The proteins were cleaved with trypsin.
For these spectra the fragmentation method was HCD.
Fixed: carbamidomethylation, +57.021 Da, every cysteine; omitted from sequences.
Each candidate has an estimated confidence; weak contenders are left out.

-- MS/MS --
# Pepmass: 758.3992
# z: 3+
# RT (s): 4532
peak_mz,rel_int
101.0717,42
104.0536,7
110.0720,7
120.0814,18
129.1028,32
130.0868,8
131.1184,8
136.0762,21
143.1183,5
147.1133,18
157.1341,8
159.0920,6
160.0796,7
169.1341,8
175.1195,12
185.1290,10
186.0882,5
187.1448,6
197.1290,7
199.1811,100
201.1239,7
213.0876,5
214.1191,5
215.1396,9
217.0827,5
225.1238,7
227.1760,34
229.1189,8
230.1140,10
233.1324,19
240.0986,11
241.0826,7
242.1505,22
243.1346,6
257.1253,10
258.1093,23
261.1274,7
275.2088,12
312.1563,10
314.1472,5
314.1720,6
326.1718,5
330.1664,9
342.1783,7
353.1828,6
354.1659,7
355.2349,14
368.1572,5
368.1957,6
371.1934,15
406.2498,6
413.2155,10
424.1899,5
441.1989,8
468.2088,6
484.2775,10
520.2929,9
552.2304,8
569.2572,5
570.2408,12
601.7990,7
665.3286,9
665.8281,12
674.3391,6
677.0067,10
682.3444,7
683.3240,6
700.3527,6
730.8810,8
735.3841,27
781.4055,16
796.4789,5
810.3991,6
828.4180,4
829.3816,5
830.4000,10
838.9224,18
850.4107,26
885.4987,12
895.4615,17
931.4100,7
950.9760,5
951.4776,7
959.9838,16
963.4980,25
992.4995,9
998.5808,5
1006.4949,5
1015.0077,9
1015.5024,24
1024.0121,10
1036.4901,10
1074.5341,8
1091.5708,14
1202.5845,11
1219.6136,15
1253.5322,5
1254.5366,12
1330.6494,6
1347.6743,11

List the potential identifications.
  LLQELDTLQQQLDSQNMKK (confident, 99%)

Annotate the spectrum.
- y(1) +K, 147.1133
- y(2) +K, 275.2088
- y(3) +M, 406.2498
- y(4) +N, 520.2929
- y(6) +SQ, 735.3841
- y(6)(2+), 368.1957
- y(7) +D, 850.4107
- y(8) +L, 963.4980
- y(10) +QQ, 1219.6136
- y(11) +Q, 1347.6743
- y(11)(2+), 674.3391
- y(12)(2+) +L, 730.8810
- y(13)(2+) +T, 781.4055
- y(14)(2+) +D, 838.9224
- y(15)(2+) +L, 895.4615
- y(16)(2+) +E, 959.9838
- y(17)(2+) +Q, 1024.0121
- b(2) +LL, 227.1760
- b(3) +Q, 355.2349
- b(4) +E, 484.2775
- y(1)-18, 129.1028
- y(1)-17, 130.0868
- y(9)-17, 1074.5341
- y(10)-17, 1202.5845
- y(10)-17(2+), 601.7990
- y(11)-17, 1330.6494
- y(11)-18(2+), 665.3286
- y(11)-17(2+), 665.8281
- y(14)-17(2+), 830.4000
- y(16)-18(2+), 950.9760
- y(16)-17(2+), 951.4776
- y(17)-18(2+), 1015.0077
- y(17)-17(2+), 1015.5024
- a(2), 199.1811
- TL-28 internal, 187.1448
- TL-18 internal, 197.1290
- LD-28 internal, 201.1239
- TL internal, 215.1396
- DT internal, 217.0827
- EL-18 internal, 225.1238
- LD internal, 229.1189
- QE-28 internal, 230.1140
- QE-18 internal, 240.0986
- LQ internal, 242.1505
- EL internal, 243.1346
- QQ internal, 257.1253
- QE internal, 258.1093
- LDT-18 internal, 312.1563
- LDT internal, 330.1664
- LQE-18 internal, 353.1828
- LQE internal, 371.1934
- immonium Q, 101.0717
- immonium M, 104.0536

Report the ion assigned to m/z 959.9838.
For m/z 959.9838, the assignment is y(16)(2+): the last 16 residues (ELDTLQQQLDSQNMKK), charge 2+.

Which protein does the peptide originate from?
Intraflagellar transport protein 74 homolog (IFT74, Q96LB3), residues 240 to 258.

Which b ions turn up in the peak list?
b2, b3 and b4.